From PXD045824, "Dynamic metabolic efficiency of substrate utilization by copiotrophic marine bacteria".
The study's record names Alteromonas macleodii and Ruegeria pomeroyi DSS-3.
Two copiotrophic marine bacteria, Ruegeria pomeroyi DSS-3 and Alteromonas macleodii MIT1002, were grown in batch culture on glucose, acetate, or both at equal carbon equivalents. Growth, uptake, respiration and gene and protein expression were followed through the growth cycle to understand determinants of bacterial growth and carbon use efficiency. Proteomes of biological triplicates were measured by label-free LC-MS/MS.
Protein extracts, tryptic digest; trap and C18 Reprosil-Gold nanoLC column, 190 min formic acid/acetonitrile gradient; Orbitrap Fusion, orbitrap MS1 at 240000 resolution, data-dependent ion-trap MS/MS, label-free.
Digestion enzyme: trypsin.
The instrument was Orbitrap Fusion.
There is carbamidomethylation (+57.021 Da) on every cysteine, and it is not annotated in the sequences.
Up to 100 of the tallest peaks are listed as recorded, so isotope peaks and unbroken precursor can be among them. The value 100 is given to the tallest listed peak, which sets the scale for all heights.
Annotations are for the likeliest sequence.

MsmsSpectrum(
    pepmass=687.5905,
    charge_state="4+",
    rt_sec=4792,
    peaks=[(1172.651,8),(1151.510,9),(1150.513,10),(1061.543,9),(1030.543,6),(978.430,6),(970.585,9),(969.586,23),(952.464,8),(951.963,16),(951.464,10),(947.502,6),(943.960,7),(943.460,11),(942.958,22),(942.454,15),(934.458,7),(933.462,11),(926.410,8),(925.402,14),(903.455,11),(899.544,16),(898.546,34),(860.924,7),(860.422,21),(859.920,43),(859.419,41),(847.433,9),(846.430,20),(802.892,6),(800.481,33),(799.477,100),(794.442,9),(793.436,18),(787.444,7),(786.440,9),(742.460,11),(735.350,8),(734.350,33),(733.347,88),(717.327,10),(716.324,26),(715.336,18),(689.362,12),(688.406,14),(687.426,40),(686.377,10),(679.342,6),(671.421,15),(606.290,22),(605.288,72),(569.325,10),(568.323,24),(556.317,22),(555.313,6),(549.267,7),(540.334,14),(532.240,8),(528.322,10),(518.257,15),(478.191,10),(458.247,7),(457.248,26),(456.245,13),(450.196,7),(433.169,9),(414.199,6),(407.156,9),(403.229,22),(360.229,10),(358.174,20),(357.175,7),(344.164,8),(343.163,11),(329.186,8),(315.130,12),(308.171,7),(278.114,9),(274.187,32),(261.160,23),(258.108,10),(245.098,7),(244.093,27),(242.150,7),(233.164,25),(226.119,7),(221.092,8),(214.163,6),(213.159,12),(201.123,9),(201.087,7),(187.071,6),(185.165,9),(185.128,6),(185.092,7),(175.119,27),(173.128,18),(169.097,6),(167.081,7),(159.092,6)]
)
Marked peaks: y1 175.119; y2 274.187; y3 403.229; y4 518.257; y5 605.288; y6 733.347; y7 846.430; y8 933.462; b2 261.160; b3 360.229; b5 568.323; b7 793.436; b9 947.502; b11 1172.651; b15^2 859.419; b17^2 951.464; y6-H2O 715.336; y6-NH3 716.324; y6-H2O^2 358.174; b17-H2O^2 942.454; a2 233.164; internal PS-H2O 167.081; internal SI-CO 173.128; internal PS 185.092; internal SI 201.123; internal PQ 226.119; internal IQ 242.150; internal VAH 308.171; immonium W 159.092; b5 iso1 569.325; y5 iso1 606.290; y6-NH3 iso1 717.327; y6 iso1 734.350; y6 iso2 735.350; b7 iso1 794.442; y7 iso1 847.433; b15^2 iso1 859.920; b15^2 iso2 860.422; b15^2 iso3 860.924; y8 iso1 934.458; b17-H2O^2 iso1 942.958; b17-H2O^2 iso2 943.460; b17-H2O^2 iso3 943.960; b17^2 iso1 951.963; b17^2 iso2 952.464
Suggested sequence: LFVAHPQPGPKWDEDPSIQSDEVR
Posterior probability: 99%
Also possible: none in contention
Precursor mass error: -0.8 ppm; Bonds covered: 15 of 23; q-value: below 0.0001; Taxon: Ruegeria pomeroyi; Observed mass: 2746.333 Da